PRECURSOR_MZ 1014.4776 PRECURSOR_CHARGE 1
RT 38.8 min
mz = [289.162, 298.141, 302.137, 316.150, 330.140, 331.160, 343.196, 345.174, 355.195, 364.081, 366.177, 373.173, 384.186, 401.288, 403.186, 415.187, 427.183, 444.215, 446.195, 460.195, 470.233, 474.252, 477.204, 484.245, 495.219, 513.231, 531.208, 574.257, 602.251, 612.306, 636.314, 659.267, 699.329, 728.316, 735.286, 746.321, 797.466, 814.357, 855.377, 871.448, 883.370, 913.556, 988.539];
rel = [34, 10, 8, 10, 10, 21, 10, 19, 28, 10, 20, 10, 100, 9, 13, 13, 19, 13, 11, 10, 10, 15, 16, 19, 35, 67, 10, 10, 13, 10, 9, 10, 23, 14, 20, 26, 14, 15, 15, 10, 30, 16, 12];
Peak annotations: 384.186: y3 +DHL | 513.231: y4 +E | 612.306: y5 +V | 699.329: y6 +S | 814.357: y7 +D | 316.150: b3 +SID | 403.186: b4 +S | 746.321: b7 +VED | 883.370: b8 +H | 366.177: y3-H2O | 495.219: y4-H2O | 484.245: b5-H2O | 728.316: b7-H2O | 302.137: internal DSV
Top candidate: SIDSVEDHL (confidence 99%)
Mods: none; Precursor mass error: +3.7 ppm; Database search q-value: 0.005; Protein: Peroxiredoxin-6 (Cadr_000024370, A0A5N4CNM0); Protein positions: 72-80

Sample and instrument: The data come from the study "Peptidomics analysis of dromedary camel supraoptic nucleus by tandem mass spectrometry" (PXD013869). The sample comes from Camelus dromedarius. Seasonal peptidomics of the dromedary camel supraoptic nucleus, part of a study linking hypothalamo-neurohypophyseal system adaptation to summer dehydration. Tissue extracts from summer (n=3) and winter (n=4) animals were pooled by season, fractionated by HPLC, and peptide-containing fractions were characterized by LC-MS/MS for qualitative comparison. The sample: run type: fraction series; material: supraoptic nucleus; setting: winter; extract: aqueous 2,5-dihydroxybenzoic acid extract, C18 HPLC fraction. Undigested sample; no protease applied. Source instrument: impact HD.